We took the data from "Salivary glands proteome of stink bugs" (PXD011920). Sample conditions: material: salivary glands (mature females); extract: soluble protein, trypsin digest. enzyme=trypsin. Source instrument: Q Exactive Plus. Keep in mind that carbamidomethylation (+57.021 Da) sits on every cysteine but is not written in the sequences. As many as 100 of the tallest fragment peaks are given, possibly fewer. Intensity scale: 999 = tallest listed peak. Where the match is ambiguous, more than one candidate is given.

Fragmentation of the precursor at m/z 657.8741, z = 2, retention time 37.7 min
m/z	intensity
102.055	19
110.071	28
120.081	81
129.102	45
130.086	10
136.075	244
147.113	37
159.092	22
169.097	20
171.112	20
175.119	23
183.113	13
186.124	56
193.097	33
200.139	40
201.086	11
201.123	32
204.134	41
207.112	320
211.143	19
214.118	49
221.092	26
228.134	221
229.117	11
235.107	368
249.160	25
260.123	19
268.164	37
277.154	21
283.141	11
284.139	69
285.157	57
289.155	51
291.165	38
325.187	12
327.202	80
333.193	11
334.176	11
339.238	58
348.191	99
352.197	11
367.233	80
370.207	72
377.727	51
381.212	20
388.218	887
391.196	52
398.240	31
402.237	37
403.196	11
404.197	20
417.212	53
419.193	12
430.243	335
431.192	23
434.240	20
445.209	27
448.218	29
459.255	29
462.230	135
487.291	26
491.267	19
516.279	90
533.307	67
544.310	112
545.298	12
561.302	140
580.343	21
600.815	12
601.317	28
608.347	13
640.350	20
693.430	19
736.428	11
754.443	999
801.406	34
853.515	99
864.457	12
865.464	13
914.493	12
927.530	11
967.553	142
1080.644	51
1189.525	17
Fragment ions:
ion	m/z
y1 +K	147.113
y2 +G	204.134
y3 +S	291.165
y4 +P	388.218
y5 +V	487.291
y6 +G	544.310
y8 +PL	754.443
y8 2+	377.727
y9 +V	853.515
y10 +N	967.553
y11 +L	1080.644
b2 +AY	235.107
b3 +L	348.191
b4 +N	462.230
b5 +V	561.302
b9	927.530
y1-H2O	129.102
y1-NH3	130.086
y2-H2O	186.124
y4-H2O	370.207
y8-H2O	736.428
b4-NH3	445.209
b6-H2O	640.350
a2	207.112
a4	434.240
a5	533.307
int(LG)	171.112
int(LN-CO)	200.139
int(PL)	211.143
int(NV)	214.118
int(LN)	228.134
int(YL-CO)	249.160
int(PLG)	268.164
int(YL)	277.154
int(LNV)	327.202
int(VPLG)	367.233
int(YLN)	391.196
imm. Y	136.075
First choice: AYLNVPLGVPSGK
Probability correct: 99%
Close rivals: none close
Mods: none | Formula: C61H99N15O17 | Theoretical neutral mass: 1313.7343 Da | Mass error: -0.5 ppm | Share of listed intensity explained: 76% | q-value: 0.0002 | Observed mass: 1313.734 Da